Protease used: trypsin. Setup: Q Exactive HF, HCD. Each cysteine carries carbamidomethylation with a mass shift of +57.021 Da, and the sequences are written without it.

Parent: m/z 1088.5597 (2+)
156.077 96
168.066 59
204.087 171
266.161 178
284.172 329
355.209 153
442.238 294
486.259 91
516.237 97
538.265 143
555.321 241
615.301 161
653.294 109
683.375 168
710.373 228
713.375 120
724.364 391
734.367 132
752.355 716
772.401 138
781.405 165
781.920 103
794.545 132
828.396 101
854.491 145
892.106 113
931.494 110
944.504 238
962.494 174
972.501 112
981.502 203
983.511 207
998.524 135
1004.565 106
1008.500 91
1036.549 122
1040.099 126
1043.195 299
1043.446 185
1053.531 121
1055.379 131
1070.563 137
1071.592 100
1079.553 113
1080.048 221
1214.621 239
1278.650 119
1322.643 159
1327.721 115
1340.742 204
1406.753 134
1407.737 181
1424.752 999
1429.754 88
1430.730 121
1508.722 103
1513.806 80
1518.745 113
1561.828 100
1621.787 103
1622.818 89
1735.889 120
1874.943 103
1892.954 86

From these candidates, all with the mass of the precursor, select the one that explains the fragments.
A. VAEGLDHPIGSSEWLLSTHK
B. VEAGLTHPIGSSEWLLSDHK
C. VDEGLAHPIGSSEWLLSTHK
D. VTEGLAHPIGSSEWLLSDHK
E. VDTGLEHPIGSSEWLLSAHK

E, i.e. VDTGLEHPIGSSEWLLSAHK.

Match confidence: 99%
Fragment ions: y2 = 284.172, y3 = 355.209, y4 = 442.238, y5 = 555.321, y7 = 854.491, y9 = 1070.563, y11 = 1214.621, y12 = 1327.721, y13 = 1424.752, y14 = 1561.828, y14^2 = 781.405, y18^2 = 981.502, b5 = 486.259, b6 = 615.301, b7 = 752.355, b9 = 962.494, b13 = 1322.643, b14 = 1508.722, b15 = 1621.787, b18 = 1892.954, y2-H2O = 266.161, y9-NH3 = 1053.531, y13-H2O = 1406.753, y13-NH3 = 1407.737, y14-H2O^2 = 772.401, y18-H2O^2 = 972.501, b18-H2O = 1874.943, a7 = 724.364, parent-H2O^2 = 1079.553, parent-NH3^2 = 1080.048